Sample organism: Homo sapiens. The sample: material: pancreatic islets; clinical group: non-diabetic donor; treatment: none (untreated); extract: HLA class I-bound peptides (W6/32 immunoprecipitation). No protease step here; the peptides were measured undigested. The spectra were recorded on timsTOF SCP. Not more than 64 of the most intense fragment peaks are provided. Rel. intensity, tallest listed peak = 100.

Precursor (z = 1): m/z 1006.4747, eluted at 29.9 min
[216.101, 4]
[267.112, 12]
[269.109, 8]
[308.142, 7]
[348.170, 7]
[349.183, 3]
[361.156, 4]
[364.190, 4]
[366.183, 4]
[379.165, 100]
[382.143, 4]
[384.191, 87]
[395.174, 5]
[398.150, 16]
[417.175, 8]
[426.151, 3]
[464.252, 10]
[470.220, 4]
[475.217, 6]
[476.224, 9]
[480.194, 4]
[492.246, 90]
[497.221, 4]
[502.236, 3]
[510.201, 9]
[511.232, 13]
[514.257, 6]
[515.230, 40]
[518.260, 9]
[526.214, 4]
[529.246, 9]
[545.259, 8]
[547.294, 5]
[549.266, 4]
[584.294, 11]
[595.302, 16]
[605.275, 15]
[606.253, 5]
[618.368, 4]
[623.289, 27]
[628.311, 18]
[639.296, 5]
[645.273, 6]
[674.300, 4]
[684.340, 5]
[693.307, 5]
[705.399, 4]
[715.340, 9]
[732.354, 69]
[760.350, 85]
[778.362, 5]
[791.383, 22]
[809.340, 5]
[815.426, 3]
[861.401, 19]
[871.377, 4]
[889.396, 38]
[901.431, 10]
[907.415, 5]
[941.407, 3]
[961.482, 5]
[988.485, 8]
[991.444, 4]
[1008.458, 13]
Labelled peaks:
mz,ion
379.165,b3
492.246,b4
384.191,y3
760.350,b6
732.354,a6
515.230,y4
889.396,b7
623.289,b5
791.383,y6
861.401,a7
628.311,y5
595.302,a5
398.150,MHE internal
605.275,b5-H2O
511.232,LMHE internal
267.112,HE internal
901.431,y7-H2O
464.252,a4
545.259,YLMH internal
269.109,MH internal
475.217,b4-NH3
216.101,b2
871.377,b7-H2O
497.221,y4-H2O
366.183,y3-H2O
Best candidate: SQYLMHEV (firm)
Molecular formula: C44H67N11O14S
Mass error: +8.4 ppm
Intensity explained: 77%
Bonds covered: 6 of 7
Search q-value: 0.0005
Protein's organism: Homo sapiens
Neutral mass: 1005.467 Da